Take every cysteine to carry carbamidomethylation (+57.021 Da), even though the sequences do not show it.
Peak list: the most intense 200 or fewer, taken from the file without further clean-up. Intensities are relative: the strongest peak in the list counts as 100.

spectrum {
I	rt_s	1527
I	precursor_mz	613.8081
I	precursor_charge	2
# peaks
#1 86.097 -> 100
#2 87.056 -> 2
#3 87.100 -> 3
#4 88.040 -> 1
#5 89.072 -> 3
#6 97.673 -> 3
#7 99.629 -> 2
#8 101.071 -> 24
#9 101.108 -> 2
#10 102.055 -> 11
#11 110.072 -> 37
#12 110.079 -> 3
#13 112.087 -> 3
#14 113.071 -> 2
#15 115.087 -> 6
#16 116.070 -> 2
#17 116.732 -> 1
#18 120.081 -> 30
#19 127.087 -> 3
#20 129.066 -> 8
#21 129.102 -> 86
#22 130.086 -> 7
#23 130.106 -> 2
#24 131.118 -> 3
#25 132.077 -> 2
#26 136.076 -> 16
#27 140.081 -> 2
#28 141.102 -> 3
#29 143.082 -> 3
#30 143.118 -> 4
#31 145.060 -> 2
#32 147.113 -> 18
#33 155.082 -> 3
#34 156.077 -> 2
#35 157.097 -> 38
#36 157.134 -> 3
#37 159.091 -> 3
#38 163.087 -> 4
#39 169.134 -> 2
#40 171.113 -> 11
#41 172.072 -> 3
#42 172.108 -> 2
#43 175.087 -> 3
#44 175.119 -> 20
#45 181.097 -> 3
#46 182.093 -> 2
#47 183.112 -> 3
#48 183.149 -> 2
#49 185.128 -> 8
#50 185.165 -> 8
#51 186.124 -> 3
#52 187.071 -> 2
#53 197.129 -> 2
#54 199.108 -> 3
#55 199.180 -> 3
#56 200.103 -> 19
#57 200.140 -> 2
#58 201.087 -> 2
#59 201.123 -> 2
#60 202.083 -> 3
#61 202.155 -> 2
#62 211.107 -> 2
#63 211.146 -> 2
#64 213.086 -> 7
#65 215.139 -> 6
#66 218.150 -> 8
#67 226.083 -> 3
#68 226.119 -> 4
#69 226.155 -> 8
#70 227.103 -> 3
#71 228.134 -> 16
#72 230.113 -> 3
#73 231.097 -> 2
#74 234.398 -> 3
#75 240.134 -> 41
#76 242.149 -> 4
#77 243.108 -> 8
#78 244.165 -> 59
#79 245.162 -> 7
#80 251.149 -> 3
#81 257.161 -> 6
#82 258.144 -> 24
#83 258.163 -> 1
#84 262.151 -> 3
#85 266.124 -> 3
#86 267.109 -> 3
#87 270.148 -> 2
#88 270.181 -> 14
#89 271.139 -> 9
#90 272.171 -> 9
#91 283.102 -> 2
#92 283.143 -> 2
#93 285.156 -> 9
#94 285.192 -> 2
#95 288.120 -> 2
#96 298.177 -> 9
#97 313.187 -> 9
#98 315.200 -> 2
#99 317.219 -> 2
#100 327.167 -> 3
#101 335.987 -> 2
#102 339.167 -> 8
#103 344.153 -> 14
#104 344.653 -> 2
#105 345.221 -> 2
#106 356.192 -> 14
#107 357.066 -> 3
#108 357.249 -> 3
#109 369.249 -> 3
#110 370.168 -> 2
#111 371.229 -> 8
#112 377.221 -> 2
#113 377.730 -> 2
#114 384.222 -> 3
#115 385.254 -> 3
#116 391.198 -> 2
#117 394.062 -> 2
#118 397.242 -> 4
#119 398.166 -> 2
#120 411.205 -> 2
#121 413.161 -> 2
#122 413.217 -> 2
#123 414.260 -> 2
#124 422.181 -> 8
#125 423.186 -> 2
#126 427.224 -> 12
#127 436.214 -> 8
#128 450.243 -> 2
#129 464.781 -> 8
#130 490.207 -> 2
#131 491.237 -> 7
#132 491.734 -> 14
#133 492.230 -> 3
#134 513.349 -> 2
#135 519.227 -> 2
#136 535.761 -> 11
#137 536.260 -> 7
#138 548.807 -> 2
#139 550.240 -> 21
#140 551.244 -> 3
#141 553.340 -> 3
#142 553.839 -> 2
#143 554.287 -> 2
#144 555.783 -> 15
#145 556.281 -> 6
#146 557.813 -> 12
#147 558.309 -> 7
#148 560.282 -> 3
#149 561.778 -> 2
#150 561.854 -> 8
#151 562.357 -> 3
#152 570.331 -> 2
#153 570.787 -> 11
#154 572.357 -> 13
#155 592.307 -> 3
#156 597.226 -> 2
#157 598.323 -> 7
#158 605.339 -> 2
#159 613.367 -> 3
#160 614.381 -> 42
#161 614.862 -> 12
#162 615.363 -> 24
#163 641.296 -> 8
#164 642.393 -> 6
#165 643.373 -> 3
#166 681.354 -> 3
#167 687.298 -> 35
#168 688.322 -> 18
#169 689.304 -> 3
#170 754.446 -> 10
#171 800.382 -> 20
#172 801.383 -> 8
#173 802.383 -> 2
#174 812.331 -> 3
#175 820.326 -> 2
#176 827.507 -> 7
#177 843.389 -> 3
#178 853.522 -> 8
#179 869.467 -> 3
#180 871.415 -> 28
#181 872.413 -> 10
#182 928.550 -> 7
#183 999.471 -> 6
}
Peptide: (carb)-LAQALHQCSR (0.99)
Chemical formula: C49H83N19O16S; Monoisotopic mass: 1225.5986 Da; Species: Homo sapiens; Measured neutral mass: 1225.602 Da
Interpreted peaks: 175.12 is y1, 262.15 is y2, 422.18 is y3, 550.24 is y4, 687.30 is y5, 344.15 is y5^2, 800.38 is y6, 871.42 is y7, 436.21 is y7^2, 999.47 is y8, 535.76 is y9^2, 157.10 is b1, 228.13 is b2, 356.19 is b3, 491.24 is y8-H2O^2, 491.73 is y8-NH3^2, 339.17 is b3-NH3, 129.10 is a1, 200.14 is a2, 157.13 is internal AL-CO, 172.11 is internal AQ-CO, 185.13 is internal AL, 200.10 is internal AQ, 251.15 is internal LH, 266.12 is internal HQ, 271.14 is internal AQA, 313.19 is internal QAL, 384.22 is internal AQAL, 450.24 is internal QALH, 86.10 is immonium L/I, 101.07 is immonium Q, 110.07 is immonium H, 112.09 is immonium R-NH3, 87.10 is immonium L/I+i, 130.11 is a1+i, 344.65 is y5^2+i, 423.19 is y3+i, 536.26 is y9^2+i, 551.24 is y4+i, 801.38 is y6+i, 802.38 is y6+2i, 872.41 is y7+i

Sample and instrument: In terms of species, the sample is from Homo sapiens. Recorded for this sample: material: lung tissue; clinical group: lung squamous cell carcinoma tumor; method: label-free LC-MS/MS, Q Exactive, basic reversed-phase fractionation; fraction: bRPLC fraction 06. Peptides were generated by digestion with trypsin. The method of fragmentation was HCD.